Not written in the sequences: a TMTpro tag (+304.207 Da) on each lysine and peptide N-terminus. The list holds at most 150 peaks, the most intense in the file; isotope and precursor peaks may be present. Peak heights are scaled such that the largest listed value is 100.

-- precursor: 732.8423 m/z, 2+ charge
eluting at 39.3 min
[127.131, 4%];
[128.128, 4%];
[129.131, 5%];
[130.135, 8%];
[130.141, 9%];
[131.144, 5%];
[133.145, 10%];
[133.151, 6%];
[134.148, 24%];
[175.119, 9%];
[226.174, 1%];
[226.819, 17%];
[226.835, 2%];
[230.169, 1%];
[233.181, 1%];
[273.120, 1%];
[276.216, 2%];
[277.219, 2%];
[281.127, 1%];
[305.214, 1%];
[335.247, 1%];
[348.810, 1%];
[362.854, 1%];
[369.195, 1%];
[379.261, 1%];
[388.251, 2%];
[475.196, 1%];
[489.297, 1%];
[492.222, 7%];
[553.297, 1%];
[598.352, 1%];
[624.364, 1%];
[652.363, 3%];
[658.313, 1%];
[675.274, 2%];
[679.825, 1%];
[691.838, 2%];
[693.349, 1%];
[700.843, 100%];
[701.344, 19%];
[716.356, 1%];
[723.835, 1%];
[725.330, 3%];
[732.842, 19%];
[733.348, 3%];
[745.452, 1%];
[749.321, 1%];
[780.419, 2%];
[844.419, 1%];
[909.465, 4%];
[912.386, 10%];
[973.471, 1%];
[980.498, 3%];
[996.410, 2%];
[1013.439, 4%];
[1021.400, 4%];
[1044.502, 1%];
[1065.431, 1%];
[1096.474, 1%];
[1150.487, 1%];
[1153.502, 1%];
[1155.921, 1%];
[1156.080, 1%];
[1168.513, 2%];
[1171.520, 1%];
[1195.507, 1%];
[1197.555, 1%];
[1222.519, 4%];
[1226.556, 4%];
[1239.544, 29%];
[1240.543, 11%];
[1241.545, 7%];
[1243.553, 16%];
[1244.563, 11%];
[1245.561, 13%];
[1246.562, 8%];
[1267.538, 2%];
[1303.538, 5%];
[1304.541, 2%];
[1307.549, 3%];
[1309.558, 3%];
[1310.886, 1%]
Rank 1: M[+15.9949]TYQEAMDR
Reliability: 0.90
Elemental formula: C54[13C]7H98N14[15N]2O21S2
Precursor error: -0.6 ppm
Protein match: Aspartate--tRNA(Asp/Asn) ligase (aspS, Q6MI59)
Species: Bdellovibrio bacteriovorus
Neutral mass: 1463.670 Da
Peaks accounted for:
- 175.119: y1
- 492.222: y4
- 749.321: y6
- 912.386: y7
- 1013.439: y8
- 553.297: b2
- 716.356: b3
- 844.419: b4
- 973.471: b5
- 1044.502: b6
- 273.120: y2-17
- 475.196: y4-17
- 996.410: y8-17
- 489.297: b2-64
- 652.363: b3-64
- 780.419: b4-64
- 909.465: b5-64
- 980.498: b6-64
- 700.843: precursor-64^2+
- 723.835: precursor-18^2+
- 732.842: precursor^2+
- 305.214: whole tag
- 127.131: reporter
- 128.128: reporter
- 129.131: reporter
- 130.135: reporter
- 130.141: reporter
- 131.144: reporter
- 133.145: reporter
- 133.151: reporter
- 134.148: reporter
- 701.344: precursor-64^2+ isotope
- 733.348: precursor^2+ isotope

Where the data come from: Derived from Bdellovibrio bacteriovorus HD100. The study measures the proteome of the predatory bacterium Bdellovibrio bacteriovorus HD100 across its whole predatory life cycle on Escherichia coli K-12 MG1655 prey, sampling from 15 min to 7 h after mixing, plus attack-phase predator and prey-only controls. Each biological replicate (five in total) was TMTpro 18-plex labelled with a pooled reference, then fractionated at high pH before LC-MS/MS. Conditions of this sample: strain: HD100 and K-12 MG1655; material: cell pellet; genotype: wild type; medium: Ca/HEPES buffer. Proteins were subjected to digestion with trypsin. Measurements were performed with Orbitrap Fusion Lumos as the instrument.